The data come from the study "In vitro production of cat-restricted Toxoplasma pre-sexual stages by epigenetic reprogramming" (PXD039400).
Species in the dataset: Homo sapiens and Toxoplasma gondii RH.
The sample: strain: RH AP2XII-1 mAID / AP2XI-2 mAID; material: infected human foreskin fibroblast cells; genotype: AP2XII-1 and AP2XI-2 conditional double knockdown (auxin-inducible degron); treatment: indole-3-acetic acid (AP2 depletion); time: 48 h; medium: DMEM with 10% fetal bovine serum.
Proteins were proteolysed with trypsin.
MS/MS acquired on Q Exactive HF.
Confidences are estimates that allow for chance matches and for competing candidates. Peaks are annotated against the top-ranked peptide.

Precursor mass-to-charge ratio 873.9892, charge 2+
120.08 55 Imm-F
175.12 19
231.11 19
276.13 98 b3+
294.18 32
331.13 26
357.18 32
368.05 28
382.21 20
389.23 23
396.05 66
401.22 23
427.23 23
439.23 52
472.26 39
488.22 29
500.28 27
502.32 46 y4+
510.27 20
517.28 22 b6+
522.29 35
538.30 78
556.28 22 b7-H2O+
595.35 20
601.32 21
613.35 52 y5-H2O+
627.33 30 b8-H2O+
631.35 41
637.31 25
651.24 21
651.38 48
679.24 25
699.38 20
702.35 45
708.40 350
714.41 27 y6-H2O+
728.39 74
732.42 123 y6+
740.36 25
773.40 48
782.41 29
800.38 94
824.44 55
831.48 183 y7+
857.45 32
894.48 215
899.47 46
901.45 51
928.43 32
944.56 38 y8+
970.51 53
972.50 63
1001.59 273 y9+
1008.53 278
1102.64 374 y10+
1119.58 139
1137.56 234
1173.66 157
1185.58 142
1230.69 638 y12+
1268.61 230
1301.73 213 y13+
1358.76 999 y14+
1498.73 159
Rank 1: GAFLGAGATGIVTELIEK
Posterior probability: 99%
Modified residues: none; Error: +4.3 ppm; Explained intensity: 49%; Backbone bonds with an ion: 10 of 17; Source protein: non-specific serine/threonine protein kinase (BN1205_013410, A0A0F7UR53); Taxon: Toxoplasma gondii